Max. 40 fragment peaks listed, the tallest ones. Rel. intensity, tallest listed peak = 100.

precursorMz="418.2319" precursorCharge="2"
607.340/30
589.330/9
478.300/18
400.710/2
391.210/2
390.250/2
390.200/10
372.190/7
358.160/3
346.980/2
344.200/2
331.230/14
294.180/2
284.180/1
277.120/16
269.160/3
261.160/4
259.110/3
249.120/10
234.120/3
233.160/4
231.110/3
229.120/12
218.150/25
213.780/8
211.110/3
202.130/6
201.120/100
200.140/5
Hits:
  DLEFLAK - 90%
Formula: C39H62N8O12
Bonds covered: 4 of 6
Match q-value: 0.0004
Organism: Rattus norvegicus
Neutral mass: 834.449 Da
Cleavage: one end was not made by the enzyme
Ion assignments:
218.150: y2 +AK
331.230: y3 +L
478.300: y4 +F
607.340: y5 +E
229.120: b2 +DL
358.160: b3 +E
200.140: y2-H2O
589.330: y5-H2O
211.110: b2-H2O
201.120: a2
261.160: internal FL
372.190: internal LEF-H2O
390.200: internal LEF

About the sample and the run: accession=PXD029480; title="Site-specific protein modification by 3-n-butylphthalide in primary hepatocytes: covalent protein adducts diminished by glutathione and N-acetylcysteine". Species: Rattus norvegicus. enzyme=trypsin. Recorded on Q Exactive HF-X.